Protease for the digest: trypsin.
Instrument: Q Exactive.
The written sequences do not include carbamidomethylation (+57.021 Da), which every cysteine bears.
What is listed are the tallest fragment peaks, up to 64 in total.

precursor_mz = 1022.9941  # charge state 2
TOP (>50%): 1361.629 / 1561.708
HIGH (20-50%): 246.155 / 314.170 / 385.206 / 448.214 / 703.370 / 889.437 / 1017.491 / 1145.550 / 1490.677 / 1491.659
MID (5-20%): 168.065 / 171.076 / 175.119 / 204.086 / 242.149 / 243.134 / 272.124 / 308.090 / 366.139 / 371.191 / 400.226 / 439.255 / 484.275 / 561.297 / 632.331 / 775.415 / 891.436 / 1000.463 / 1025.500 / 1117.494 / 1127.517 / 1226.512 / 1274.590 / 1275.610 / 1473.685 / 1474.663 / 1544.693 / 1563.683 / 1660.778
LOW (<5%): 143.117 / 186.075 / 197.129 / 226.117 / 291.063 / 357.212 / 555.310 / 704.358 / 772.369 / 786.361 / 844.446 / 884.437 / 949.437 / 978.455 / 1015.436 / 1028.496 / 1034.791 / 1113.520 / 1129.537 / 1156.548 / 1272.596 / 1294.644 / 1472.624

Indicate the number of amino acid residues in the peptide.
It contains 20 residues.

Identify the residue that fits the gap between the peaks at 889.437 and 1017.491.
Between the peaks lies a gap of 128.054, matching glutamine (Q), for which the residue mass is 128.059.

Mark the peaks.
  175.119 y1 +R
  246.155 y2 +A
  448.214 y4 +SD
  561.297 y5 +L
  632.331 y6 +A
  703.370 y7 +A
  889.437 y9 +GE
  1017.491 y10 +Q
  1145.550 y11 +Q
  1274.590 y12 +E
  1361.629 y13 +S
  1490.677 y14 +Q(deam)
  1561.708 y15 +A
  1660.778 y16 +V
  243.134 b2 +LE
  314.170 b3 +A
  385.206 b4 +A
  484.275 b5 +V
  555.310 b6 +A
  1028.496 b10
  1156.548 b11 +Q
  1000.463 y10-NH3
  1544.693 y15-NH3
  357.212 a4
  242.149 internal AAV
  272.124 internal EAA
  371.191 internal EAAV

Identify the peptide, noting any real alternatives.
  LEAAVAQ(deam)SEQQGEAALSDAR	almost certain, 99%

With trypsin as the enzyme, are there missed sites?
None were missed.

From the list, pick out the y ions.
y1, y2, y4, y5, y6, y7, y9, y10, y11, y12, y13, y14, y15 and y16.

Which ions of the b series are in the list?
b2, b3, b4, b5, b6, b10 and b11.